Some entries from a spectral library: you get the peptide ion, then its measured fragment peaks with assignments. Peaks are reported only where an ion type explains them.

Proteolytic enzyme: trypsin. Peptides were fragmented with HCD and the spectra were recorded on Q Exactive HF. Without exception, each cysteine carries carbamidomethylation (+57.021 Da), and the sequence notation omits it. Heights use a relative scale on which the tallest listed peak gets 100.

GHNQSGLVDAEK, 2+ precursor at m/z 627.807
- 110.071 : 7 <imm(H)>
- 129.102 : 15 <y1-18>
- 147.113 : 24 <y1>
- 167.092 : 19 <a2>
- 195.088 : 100 <b2>
- 258.146 : 6 <y2-18>
- 276.157 : 7 <y2>
- 291.119 : 9 <b3-18>
- 309.130 : 21 <b3>
- 347.193 : 30 <y3>
- 437.195 : 5 <b4>
- 462.220 : 10 <y4>
- 599.300 : 6 <y11(2+)>
- 731.392 : 9 <y7>
- 775.387 : 7 <b8-18>
- 793.403 : 4 <b8>
- 818.417 : 17 <y8>
- 946.471 : 10 <y9>
- 1060.533 : 51 <y10>
- 1108.493 : 6 <b11>
Match probability: 99%

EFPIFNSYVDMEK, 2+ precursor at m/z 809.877
- 120.081 : 15 <imm(F)>
- 136.076 : 12 <imm(Y)>
- 183.149 : 100 <int. PI-28>
- 211.145 : 60 <int. PI>
- 249.122 : 73 <a2>
- 276.155 : 11 <y2>
- 277.117 : 18 <b2>
- 356.161 : 17 <b3-18>
- 358.215 : 11 <int. FPI>
- 374.170 : 15 <b3>
- 407.200 : 10 <y3>
- 522.225 : 16 <y4>
- 671.818 : 72 <y11(2+)>
- 871.387 : 17 <y7>
- 985.428 : 60 <y8>
- 1132.502 : 95 <y9>
- 1245.601 : 13 <y10>
- 1342.639 : 20 <y11>
Match probability: 99%

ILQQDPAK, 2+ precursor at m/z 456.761
- 101.072 : 17 <imm(Q)>
- 129.103 : 25 <y1-18>
- 147.113 : 23 <y1>
- 199.181 : 100 <a2>
- 227.176 : 14 <b2>
- 315.203 : 100 <y3>
- 430.227 : 13 <y4>
- 558.284 : 21 <y5>
- 668.334 : 17 <y6-18>
- 669.322 : 59 <y6-17>
- 686.348 : 74 <y6>
- 799.435 : 44 <y7>
Match probability: 99%